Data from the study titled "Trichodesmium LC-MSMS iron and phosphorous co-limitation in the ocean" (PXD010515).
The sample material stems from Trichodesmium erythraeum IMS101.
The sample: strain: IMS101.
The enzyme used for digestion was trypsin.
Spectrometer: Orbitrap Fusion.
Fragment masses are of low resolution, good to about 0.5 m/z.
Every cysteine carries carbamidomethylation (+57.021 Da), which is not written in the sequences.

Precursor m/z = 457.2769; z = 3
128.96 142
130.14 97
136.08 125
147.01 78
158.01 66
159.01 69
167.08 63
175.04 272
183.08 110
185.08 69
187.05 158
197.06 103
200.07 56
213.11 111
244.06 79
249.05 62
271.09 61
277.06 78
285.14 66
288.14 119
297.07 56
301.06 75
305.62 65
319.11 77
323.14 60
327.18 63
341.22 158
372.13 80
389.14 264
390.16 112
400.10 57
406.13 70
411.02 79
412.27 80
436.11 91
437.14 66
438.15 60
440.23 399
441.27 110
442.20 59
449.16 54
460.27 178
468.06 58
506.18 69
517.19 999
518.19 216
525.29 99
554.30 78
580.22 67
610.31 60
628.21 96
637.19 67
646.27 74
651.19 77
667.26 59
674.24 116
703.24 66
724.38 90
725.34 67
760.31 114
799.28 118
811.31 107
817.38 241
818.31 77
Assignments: 158.01 -> y1-NH3 | 175.04 -> y1 | 200.07 -> a2 | 271.09 -> y2-NH3 | 288.14 -> y2 | 305.62 -> b6++ | 323.14 -> b3-H2O | 341.22 -> b3 | 389.14 -> y3 | 412.27 -> a4 | 440.23 -> b4 | 441.27 -> b4 isotope | 460.27 -> y4 | 517.19 -> y5 | 518.19 -> y5 isotope | 610.31 -> b6 | 628.21 -> y6-H2O | 646.27 -> y6 | 703.24 -> y7 | 724.38 -> b8 | 760.31 -> y8 | 799.28 -> y9-H2O | 817.38 -> y9 | 818.31 -> y9 isotope
Sequence: KVLVLGGGEGATIR
Estimated confidence: confident
Modified residues: none
Monoisotopic mass: 1368.8089 Da
Precursor mass error: -0.0 ppm
Intensity explained: 55%
Backbone bonds with an ion: 11 of 13
Protein match: Polyamine aminopropyltransferase (speE, Q117N7)
Species: Trichodesmium erythraeum
Observed mass: 1368.809 Da
Order not fixed by the main ion series: K1-L3